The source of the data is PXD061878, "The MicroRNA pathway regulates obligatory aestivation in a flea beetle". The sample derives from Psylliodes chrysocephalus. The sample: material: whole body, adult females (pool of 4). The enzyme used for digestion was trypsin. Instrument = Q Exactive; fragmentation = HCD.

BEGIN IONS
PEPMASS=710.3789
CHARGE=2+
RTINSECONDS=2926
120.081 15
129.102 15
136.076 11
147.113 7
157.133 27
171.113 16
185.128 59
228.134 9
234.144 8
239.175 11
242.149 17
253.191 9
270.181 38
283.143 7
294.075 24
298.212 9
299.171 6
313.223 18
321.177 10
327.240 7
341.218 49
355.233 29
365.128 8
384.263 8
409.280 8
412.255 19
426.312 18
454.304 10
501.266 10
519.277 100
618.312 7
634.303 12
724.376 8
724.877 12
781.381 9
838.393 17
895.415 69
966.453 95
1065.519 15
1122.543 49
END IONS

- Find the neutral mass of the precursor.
  Neutral mass = 2 × (m/z − 1.00728) = 1418.743 Da.

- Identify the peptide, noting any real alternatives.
  LAIGVAGGFDPTSSK (0.99)

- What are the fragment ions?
  120.081 (imm. F); 129.102 (y_1-H2O); 147.113 (y_1); 157.133 (a_2); 171.113 (internal-IG); 185.128 (b_2); 228.134 (internal-GVA); 234.144 (y_2); 242.149 (internal-AIG); 270.181 (internal-IGV); 298.212 (b_3); 321.177 (y_3); 327.240 (a_4); 341.218 (internal-AIGV); 355.233 (b_4); 454.304 (b_5); 501.266 (y_5-H2O); 519.277 (y_5); 618.312 (y_13²⁺); 634.303 (y_6); 838.393 (y_8); 895.415 (y_9); 966.453 (y_10); 1065.519 (y_11); 1122.543 (y_12)